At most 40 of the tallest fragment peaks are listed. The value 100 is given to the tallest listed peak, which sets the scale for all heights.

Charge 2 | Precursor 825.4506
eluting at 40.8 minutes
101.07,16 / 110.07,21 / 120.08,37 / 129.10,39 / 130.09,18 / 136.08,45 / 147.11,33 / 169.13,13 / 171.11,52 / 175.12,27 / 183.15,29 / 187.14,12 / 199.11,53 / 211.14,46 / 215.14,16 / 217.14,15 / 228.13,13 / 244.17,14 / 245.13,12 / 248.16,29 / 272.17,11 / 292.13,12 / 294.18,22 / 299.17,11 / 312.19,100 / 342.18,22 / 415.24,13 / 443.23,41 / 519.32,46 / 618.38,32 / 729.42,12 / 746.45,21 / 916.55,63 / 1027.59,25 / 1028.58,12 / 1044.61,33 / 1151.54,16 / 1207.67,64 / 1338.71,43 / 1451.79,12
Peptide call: TPLMYQGLQVGTLTK (prob. 0.99)
Mods: none; Theoretical neutral mass: 1648.8858 Da; Intensity explained: 86%; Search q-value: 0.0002
Peak annotations:
* 147.11 = y1
* 248.16 = y2
* 519.32 = y5
* 618.38 = y6
* 746.45 = y7
* 916.55 = y9
* 1044.61 = y10
* 1207.67 = y11
* 1338.71 = y12
* 1451.79 = y13
* 199.11 = b2
* 312.19 = b3
* 443.23 = b4
* 129.10 = y1-H2O
* 130.09 = y1-NH3
* 1027.59 = y10-NH3
* 294.18 = b3-H2O
* 171.11 = a2
* 415.24 = a4
* 183.15 = int PL-CO
* 187.14 = int TL-CO
* 211.14 = int PL
* 215.14 = int TL
* 217.14 = int LM-CO
* 228.13 = int QV
* 245.13 = int LM
* 292.13 = int YQ
* 299.17 = int QGL
* 342.18 = int PLM
* 101.07 = imm(Q)
* 136.08 = imm(Y)

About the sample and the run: enzyme=trypsin. Measurements were performed with Q Exactive as the instrument.